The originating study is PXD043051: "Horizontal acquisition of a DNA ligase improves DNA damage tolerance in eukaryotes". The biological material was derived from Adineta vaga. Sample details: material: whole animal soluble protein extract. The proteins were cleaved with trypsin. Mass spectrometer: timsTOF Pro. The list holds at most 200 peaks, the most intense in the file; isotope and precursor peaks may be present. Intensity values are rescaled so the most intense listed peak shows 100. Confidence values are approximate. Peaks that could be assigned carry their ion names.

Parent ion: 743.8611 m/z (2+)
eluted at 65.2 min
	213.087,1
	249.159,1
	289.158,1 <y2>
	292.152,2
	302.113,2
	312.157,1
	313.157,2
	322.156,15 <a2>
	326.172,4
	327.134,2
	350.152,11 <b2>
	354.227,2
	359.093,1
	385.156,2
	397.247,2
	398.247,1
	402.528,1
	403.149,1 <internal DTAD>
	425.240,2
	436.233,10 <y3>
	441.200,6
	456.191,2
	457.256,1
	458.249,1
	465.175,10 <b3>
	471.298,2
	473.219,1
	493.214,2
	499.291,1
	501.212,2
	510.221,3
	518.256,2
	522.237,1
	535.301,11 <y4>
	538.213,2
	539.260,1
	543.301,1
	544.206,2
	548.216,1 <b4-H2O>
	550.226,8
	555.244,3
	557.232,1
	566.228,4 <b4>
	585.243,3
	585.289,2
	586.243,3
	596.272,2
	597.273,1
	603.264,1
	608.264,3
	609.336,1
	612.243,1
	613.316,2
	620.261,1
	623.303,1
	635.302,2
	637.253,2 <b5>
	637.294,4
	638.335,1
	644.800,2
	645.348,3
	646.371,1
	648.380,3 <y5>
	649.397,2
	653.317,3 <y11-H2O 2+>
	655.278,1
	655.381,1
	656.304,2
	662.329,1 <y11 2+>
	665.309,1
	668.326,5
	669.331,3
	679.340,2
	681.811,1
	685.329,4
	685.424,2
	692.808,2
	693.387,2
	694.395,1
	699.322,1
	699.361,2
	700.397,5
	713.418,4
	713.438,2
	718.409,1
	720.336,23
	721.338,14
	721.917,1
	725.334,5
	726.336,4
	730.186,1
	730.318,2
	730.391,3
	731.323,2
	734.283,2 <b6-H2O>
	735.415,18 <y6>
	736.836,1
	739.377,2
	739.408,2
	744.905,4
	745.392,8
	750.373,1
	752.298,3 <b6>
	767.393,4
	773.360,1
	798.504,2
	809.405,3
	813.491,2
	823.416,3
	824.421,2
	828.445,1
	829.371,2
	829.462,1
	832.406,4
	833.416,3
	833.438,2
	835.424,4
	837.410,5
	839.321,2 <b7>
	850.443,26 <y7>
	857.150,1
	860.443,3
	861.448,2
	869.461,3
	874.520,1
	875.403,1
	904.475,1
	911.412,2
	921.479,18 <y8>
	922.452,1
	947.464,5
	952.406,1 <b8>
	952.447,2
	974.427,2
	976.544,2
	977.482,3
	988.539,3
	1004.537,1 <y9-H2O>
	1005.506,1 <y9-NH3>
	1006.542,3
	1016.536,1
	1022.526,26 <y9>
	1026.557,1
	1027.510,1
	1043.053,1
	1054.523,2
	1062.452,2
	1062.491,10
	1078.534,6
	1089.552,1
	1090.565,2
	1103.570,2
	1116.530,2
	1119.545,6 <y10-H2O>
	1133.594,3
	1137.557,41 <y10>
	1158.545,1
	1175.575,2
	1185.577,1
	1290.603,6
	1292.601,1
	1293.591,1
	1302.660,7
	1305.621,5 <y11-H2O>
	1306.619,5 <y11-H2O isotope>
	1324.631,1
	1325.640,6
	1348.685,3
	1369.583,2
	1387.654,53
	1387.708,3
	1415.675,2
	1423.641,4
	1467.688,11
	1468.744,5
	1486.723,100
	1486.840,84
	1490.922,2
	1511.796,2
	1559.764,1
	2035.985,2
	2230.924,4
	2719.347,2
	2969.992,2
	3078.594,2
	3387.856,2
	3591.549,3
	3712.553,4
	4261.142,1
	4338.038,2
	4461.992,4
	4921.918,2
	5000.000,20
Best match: YWDTADSIVFNR
ID confidence: 90%
Modifications: none | Formula: C68H95N17O21 | Precursor mass error: +12.6 ppm | Intensity explained: 25% | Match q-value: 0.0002 | Order not fixed by the main ion series: N11-R12